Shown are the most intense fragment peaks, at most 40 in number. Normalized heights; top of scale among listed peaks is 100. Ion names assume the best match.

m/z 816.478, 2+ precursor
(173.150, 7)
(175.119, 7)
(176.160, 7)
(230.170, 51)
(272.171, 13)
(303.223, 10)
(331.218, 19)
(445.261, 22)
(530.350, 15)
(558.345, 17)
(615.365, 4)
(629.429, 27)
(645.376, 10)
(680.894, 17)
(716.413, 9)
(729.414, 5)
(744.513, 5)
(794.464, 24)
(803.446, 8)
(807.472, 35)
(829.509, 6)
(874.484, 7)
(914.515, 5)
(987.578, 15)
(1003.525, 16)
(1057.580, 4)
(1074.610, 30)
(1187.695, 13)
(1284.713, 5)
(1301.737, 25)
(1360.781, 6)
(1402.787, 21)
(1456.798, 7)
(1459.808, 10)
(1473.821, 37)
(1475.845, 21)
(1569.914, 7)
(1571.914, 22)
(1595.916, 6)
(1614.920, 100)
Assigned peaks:
- 175.119: y1
- 230.170: whole tag
- 272.171: y2
- 303.223: a1
- 331.218: b1
- 445.261: b2
- 530.350: a3
- 558.345: b3
- 629.429: y3
- 645.376: b4
- 680.894: b9^2+
- 803.446: b6
- 807.472: prec-H2O^2+
- 829.509: y5
- 874.484: b7
- 987.578: y7
- 1003.525: b8
- 1057.580: y8-NH3
- 1074.610: y8
- 1187.695: y9
- 1284.713: y10-NH3
- 1301.737: y10
- 1360.781: b9
Leading candidate: [TMT6plex]-TNLSGTAEK[TMT6plex]PR
Confidence: 0.99
Modified residues: a TMT 6/10/11-plex tag on the N-terminus and a TMT 6/10/11-plex tag on K9
Molecular formula: C64[13C]8H124N18[15N]2O22
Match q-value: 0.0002

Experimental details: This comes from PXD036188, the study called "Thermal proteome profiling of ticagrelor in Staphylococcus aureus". Taxonomy: Staphylococcus aureus. Recorded for this sample: tmt mix: ticagrelor doses and temperatures (2D thermal proteome profiling). Digestion enzyme: trypsin. Instrument = Q Exactive.